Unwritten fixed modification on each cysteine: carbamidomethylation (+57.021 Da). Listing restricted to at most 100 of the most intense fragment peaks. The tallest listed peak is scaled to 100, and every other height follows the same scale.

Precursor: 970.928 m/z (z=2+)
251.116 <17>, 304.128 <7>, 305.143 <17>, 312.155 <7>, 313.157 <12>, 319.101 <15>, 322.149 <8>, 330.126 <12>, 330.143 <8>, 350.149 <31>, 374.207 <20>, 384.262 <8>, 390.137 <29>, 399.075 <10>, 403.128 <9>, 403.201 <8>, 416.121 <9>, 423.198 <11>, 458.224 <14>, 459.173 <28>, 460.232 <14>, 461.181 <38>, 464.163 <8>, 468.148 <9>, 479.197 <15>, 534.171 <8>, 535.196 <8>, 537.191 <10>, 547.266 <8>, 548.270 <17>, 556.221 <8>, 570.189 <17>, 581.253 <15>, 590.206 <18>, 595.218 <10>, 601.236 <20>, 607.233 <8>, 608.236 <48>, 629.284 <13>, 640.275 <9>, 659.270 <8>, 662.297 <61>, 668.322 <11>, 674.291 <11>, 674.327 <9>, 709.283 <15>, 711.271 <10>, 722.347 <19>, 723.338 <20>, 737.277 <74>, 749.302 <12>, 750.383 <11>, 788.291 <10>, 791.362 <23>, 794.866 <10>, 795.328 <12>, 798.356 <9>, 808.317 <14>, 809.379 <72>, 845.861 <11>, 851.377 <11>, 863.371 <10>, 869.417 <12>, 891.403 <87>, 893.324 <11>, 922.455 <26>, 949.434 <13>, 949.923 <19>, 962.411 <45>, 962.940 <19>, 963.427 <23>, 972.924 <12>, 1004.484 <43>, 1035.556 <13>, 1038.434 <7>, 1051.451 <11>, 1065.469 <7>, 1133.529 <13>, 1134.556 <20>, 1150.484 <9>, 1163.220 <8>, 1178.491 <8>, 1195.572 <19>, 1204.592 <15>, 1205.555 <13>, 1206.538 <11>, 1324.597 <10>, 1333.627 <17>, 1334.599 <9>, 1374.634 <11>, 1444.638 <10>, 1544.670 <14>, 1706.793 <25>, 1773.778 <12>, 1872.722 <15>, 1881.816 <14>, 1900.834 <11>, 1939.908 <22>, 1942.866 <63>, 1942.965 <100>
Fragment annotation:
ion	m/z
y4	460.232
y5	547.266
y6	662.297
y8	891.403
y9	1004.484
y10	1133.529
y12	1333.627
b3	350.149
b4	479.197
b5	608.236
b6	737.277
b7	808.317
y13-H2O	1444.638
b4-H2O	461.181
a6	709.283
parent-NH3++	962.411
int. AEE	330.126
int. LTQD	458.224
int. AEEE	459.173
Assignment: MFAEEEAELTQDSSPEK (confident, 99%)
Cleavages seen: 10 of 16
Measured neutral mass: 1939.841 Da

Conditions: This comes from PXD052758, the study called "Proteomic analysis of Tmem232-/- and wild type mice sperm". Organism: Mus musculus. The sample: material: sperm from caudal epididymis; time: 8 weeks old; multiplexed genotypes: Tmem232 knockout and wild type. Digested with trypsin. Mass spectrometer: timsTOF Pro. The software merged each recognised isotope cluster into one peak at charge 1.